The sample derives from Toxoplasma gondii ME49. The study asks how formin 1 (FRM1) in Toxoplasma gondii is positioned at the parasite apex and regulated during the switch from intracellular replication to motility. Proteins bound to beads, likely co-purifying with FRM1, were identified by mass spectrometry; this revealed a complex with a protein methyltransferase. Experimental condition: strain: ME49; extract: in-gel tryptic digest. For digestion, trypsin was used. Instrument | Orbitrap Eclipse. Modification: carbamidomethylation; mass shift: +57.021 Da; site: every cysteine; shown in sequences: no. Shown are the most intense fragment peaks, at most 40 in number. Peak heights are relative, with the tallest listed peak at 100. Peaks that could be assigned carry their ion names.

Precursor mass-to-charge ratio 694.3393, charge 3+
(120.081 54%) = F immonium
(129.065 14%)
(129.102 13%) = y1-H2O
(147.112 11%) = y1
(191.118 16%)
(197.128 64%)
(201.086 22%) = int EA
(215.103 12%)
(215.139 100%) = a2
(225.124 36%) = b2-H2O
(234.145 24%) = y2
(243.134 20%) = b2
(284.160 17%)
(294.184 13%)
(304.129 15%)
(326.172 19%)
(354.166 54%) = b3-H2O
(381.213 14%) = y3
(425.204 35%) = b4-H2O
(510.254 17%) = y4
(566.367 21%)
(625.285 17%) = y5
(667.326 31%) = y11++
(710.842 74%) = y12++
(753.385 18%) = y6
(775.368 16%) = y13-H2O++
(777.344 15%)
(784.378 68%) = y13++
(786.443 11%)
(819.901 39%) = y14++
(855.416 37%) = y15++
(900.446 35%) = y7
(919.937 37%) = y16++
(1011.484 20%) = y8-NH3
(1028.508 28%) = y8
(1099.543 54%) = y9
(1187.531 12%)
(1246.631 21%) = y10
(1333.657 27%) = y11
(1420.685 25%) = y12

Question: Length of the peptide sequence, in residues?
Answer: Residues: 18.

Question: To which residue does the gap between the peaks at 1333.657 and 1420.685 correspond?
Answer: Peak-to-peak difference 87.028; matches serine (S), residue mass 87.032.

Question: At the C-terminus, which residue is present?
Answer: Lysine, symbol K.

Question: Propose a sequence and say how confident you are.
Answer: EIEAAFSSFAQFKDEFSK, good